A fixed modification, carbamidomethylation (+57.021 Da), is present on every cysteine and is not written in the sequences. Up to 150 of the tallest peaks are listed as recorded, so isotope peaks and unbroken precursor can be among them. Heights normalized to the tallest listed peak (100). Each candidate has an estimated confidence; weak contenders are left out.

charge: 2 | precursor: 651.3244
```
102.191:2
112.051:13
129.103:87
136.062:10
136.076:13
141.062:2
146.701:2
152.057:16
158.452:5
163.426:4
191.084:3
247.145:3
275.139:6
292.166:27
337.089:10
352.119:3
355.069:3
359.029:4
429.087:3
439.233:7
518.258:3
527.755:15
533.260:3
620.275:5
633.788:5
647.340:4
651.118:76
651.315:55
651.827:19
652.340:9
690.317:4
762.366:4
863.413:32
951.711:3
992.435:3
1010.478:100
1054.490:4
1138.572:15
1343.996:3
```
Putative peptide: YKFTDVNGETK
How sure: very high, 99%
Other candidates: none found
Elemental formula: C58H88N14O20
Monoisotopic mass: 1300.6299 Da
Cleavages seen: 6 of 10
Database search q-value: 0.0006
Source protein: DNA-binding protein StpA (stpA, P0ACG2)
Protein positions: 97-107
Taxon: Escherichia coli
Residues whose order the peaks leave open: V6-E9, T10-K11
Matched peaks: 129.103 = y(1)-H2O, 136.076 = imm. Y, 275.139 = b(2)-NH3, 292.166 = b(2), 439.233 = b(3), 527.755 = b(9)++, 647.340 = y(6), 762.366 = y(7), 863.413 = y(8), 1010.478 = y(9), 1054.490 = b(9), 1138.572 = y(10)

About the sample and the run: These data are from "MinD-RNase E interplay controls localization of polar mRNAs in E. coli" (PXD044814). Organism(s): Escherichia coli. Sample conditions: strain: chi1488 (minicell-producing); material: minicells (cell poles); extract: anti-GFP pull-down of MS2-GFP-bound RNA, on-bead tryptic digest. The protein sample was treated with trypsin for digestion. Spectra from Q Exactive Plus. Note that fragments of known charge are reported as if singly charged.